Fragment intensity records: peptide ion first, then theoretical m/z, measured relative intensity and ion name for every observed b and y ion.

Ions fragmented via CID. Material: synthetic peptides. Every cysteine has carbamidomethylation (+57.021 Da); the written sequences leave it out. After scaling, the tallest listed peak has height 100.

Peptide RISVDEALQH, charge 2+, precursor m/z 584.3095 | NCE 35
270.192 1 b2
284.135 6 y2
357.224 3 b3
386.203 3 b7++
397.219 4 y3
442.745 4 b8++
456.293 4 b4
468.257 8 y4
506.259 2 y9++
571.320 29 b5
597.299 10 y5
700.362 13 b6
712.326 3 y6
771.400 25 b7
811.394 3 y7
884.484 43 b8
898.427 1 y8
1011.511 14 y9
1012.542 100 b9

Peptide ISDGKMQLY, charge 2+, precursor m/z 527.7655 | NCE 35
182.081 46 y1
201.123 27 b2
295.165 19 y2
316.150 5 b3
370.194 3 y6++
373.172 6 b4
380.687 8 b7++
423.224 46 y3
427.707 17 y7++
437.229 66 b8++
471.223 14 y8++
501.267 11 b5
554.264 4 y4
632.307 4 b6
682.359 3 y5
739.381 12 y6
760.366 39 b7
854.408 100 y7
873.450 76 b8
941.440 36 y8

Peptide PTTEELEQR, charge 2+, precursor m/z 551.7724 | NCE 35
175.119 7 y1
199.108 14 b2
273.156 1 y4++
300.155 3 b3
303.178 33 y2
402.198 1 y6++
429.198 16 b4
432.220 24 y3
452.722 4 y7++
503.246 6 y8++
545.304 40 y4
558.241 4 b5
671.325 10 b6
674.347 44 y5
800.367 16 b7
803.389 31 y6
904.437 100 y7
928.426 7 b8
1005.485 27 y8

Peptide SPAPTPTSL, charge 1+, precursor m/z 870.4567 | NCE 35
256.129 1 b3
353.182 2 b4
417.234 53 y4
454.230 23 b5
518.282 5 y5
615.335 100 y6
652.330 12 b7
686.372 43 y7
739.362 11 b8
783.425 3 y8

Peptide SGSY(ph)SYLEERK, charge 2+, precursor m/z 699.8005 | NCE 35
232.093 2 b3
303.214 35 y2
419.227 2 y6++
432.257 60 y3
462.743 2 y7++
475.122 8 b4
561.299 100 y4
562.154 17 b5
584.258 29 y8++
626.748 11 b10++
627.774 64 y9++
656.284 42 y10++
674.383 62 y5
725.218 4 b6
837.446 49 y6
838.302 24 b7
924.479 54 y7
967.344 16 b8
1096.387 18 b9
1167.508 6 y8
1252.488 18 b10
1254.540 3 y9

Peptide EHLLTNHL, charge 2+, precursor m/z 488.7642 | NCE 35
242.629 4 y4++
267.109 45 b2
269.161 22 y2
380.193 45 b3
383.204 17 y3
423.217 75 b7++
424.243 20 y7++
484.251 2 y4
594.325 4 b5
597.336 84 y5
708.367 3 b6
710.420 100 y6
845.426 6 b7
847.478 1 y7

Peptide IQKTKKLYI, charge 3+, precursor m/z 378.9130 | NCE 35
132.102 5 y1
242.150 6 b2
295.165 2 y2
364.245 41 b6++
370.245 4 b3
420.787 4 b7++
447.295 25 y7++
502.319 100 b8++
511.324 76 y8++
536.344 1 y4
765.487 1 y6

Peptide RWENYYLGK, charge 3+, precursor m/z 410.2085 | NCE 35
147.113 9 y1
159.113 5 y3++
204.134 17 y2
236.619 3 b3++
240.644 16 y4++
293.640 7 b4++
317.218 100 y3
322.176 15 y5++
343.188 10 b2
375.172 54 b5++
379.198 16 y6++
443.719 7 y7++
456.704 33 b6++
472.230 13 b3
480.282 96 y4
513.246 13 b7++
536.759 7 y8++
541.756 12 b8++
586.273 43 b4
643.345 12 y5
749.337 19 b5
757.388 2 y6
912.400 2 b6